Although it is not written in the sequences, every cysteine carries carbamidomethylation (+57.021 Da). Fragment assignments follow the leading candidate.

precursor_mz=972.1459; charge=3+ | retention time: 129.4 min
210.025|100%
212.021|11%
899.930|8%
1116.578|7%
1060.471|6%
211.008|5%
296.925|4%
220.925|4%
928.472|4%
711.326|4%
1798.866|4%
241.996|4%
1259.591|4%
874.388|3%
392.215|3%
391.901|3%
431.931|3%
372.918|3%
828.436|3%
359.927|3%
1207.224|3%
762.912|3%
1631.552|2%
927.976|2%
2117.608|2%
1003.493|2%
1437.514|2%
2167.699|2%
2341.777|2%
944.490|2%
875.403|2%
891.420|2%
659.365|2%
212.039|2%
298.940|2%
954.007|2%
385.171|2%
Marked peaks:
ion	m/z
y16 2+	899.930
b11	1116.578
y9	1060.471
b18 2+ iso1	928.472
y7	711.326
y16	1798.866
y11	1259.591
y8	874.388
y4	392.215
b16 2+	828.436
b15 2+	762.912
b18 2+	927.976
b10	1003.493
y16-NH3 2+	891.420
Putative peptide: ATGDIATVHHLPPTLMAQWYFGDASSK - good
Chemical formula: C132H196N34O39S; Precursor error: +1.3 ppm; Matched intensity: 25%; Bonds covered: 8 of 26; Protein's organism: Escherichia coli; Observed mass: 2913.416 Da

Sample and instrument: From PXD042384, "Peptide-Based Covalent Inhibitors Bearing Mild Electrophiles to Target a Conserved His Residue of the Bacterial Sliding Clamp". Source species: Escherichia coli. The proteins were cleaved with trypsin. Data were collected on Q Exactive.